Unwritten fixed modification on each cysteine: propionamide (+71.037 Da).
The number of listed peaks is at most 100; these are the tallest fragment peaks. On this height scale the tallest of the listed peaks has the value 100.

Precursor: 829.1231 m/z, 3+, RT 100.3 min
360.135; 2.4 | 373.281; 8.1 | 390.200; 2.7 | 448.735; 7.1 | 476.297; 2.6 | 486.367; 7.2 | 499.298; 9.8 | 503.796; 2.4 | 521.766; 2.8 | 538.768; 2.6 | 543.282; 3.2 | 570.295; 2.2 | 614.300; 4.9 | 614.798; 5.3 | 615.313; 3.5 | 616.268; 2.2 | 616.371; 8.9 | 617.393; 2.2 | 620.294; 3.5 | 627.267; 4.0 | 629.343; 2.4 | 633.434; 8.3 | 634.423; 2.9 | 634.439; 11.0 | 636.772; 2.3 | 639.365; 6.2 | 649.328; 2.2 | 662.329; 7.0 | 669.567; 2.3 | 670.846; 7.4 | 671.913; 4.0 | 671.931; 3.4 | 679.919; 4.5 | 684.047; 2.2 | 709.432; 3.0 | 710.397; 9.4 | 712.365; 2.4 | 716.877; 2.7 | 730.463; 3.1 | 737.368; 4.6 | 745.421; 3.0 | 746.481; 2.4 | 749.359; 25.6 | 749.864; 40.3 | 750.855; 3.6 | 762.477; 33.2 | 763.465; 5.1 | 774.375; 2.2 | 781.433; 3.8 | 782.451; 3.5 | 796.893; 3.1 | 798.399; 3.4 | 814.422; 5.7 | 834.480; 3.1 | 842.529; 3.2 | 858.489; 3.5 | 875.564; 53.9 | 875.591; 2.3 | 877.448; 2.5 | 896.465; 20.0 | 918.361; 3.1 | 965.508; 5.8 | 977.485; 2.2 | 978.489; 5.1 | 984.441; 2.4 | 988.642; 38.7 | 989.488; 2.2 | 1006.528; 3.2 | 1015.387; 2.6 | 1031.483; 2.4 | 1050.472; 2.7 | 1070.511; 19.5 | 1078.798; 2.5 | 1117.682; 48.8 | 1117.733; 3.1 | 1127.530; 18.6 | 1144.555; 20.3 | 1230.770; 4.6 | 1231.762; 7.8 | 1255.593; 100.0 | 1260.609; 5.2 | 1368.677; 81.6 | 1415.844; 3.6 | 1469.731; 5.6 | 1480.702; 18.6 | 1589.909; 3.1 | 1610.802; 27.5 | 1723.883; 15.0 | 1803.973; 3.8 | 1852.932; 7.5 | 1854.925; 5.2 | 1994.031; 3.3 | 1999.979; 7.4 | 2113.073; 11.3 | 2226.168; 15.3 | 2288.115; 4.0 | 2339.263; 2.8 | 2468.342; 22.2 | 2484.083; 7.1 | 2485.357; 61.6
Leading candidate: KPLHYAADCGQLEILEFLLLK 99%
PTMs: only the fixed ones
Elemental formula: C116H185N27O31S
Error: +1.0 ppm
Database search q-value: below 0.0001
Source protein: Myotrophin (MTPN, P58546)
Protein positions: 37-57
Organism: Homo sapiens
Order taken from the database: K1-H4
Explained peaks:
mz,ion
360.135,int. CGQ
373.281,y3+
390.200,int. LEF
448.735,b8++
476.297,b4+
486.367,y4+
633.434,y5+
639.365,b5+
679.919,y11++
710.397,b6+
749.359,b13++
749.864,b13++ 13C
762.477,y6+
781.433,b7+
796.893,b14-H2O++
875.564,y7+
896.465,b8+
988.642,y8+
1070.511,b9+
1117.682,y9+
1127.530,b10+
1230.770,y10+
1255.593,b11+
1368.677,b12+
1415.844,y12+
1480.702,b13-NH3+
1589.909,y13+
1610.802,b14+
1723.883,b15+
1852.932,b16+
1999.979,b17+
2113.073,b18+
2226.168,b19+
2339.263,b20+
2485.357,precursor+

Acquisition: Sample source (organism): Homo sapiens. Enzymatic digestion was performed using trypsin. Mass spectrometer: timsTOF Pro.